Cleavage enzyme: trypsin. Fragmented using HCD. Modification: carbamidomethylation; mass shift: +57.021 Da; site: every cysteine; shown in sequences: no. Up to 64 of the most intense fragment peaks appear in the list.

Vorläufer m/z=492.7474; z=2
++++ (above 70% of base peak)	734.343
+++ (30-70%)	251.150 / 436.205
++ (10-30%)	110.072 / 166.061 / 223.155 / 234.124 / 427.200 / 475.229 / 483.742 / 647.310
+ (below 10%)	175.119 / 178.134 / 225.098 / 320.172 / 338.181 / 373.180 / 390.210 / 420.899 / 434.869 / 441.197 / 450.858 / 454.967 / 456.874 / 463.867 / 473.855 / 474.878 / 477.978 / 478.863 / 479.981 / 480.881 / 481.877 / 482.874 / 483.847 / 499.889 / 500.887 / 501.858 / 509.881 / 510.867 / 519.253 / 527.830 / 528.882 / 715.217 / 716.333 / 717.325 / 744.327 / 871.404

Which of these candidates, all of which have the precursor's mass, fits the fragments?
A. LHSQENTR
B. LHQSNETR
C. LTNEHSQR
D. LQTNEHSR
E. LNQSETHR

Selected: A, LHSQENTR.

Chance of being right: 99%
Matched peaks:
| m/z | ion |
|---|---|
| 175.119 | y(1) |
| 390.210 | y(3) |
| 519.253 | y(4) |
| 647.310 | y(5) |
| 734.343 | y(6) |
| 871.404 | y(7) |
| 436.205 | y(7)²⁺ |
| 251.150 | b(2) |
| 338.181 | b(3) |
| 373.180 | y(3)-NH3 |
| 716.333 | y(6)-H2O |
| 427.200 | y(7)-H2O²⁺ |
| 320.172 | b(3)-H2O |
| 223.155 | a(2) |
| 483.742 | precursor-H2O²⁺ |
| 225.098 | HS internal |
| 110.072 | imm H |